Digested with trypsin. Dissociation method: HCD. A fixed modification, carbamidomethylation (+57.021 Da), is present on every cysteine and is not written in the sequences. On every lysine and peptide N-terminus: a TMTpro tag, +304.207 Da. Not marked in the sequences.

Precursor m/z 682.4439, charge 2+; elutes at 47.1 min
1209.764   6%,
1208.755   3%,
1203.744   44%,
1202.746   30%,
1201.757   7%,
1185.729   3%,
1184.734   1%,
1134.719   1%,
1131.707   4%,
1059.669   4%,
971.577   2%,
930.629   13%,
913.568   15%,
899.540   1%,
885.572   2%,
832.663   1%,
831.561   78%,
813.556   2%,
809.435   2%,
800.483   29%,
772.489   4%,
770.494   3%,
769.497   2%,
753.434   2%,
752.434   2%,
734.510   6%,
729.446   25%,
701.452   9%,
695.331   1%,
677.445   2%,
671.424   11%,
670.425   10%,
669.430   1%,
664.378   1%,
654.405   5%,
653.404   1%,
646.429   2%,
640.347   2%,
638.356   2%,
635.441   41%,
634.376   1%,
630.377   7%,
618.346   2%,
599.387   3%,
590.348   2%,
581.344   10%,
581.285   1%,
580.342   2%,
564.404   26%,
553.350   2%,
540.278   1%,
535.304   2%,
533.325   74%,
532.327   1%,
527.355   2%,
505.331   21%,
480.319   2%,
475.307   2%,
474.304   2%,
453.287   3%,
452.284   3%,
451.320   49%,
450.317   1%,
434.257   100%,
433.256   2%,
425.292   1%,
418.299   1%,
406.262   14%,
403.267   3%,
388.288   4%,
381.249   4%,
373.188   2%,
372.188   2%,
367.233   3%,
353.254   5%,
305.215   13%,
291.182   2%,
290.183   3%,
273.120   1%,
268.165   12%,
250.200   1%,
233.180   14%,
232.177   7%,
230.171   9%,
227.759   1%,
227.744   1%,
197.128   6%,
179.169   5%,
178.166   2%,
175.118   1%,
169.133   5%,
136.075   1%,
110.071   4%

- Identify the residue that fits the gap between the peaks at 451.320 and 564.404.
  Gap of 113.084 observed, consistent with residue mass 113.084 for leucine or isoleucine (L/I).

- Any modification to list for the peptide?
  No, nothing to report.

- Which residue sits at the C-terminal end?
  Lysine [K].

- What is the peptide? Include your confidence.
  1. EVPVAIK: 0.99

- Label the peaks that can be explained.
  169.133 (internal VP-28) | 197.128 (internal VP) | 268.165 (internal PVA) | 305.215 (intact tag) | 367.233 (internal VPVA) | 381.249 (internal PVAI) | 406.262 (a1) | 434.257 (b1) | 451.320 (y1) | 505.331 (a2) | 533.325 (b2) | 564.404 (y2) | 630.377 (b3) | 635.441 (y3) | 701.452 (a4) | 729.446 (b4) | 734.510 (y4) | 772.489 (a5) | 800.483 (b5) | 831.561 (y5) | 885.572 (a6) | 913.568 (b6) | 930.629 (y6)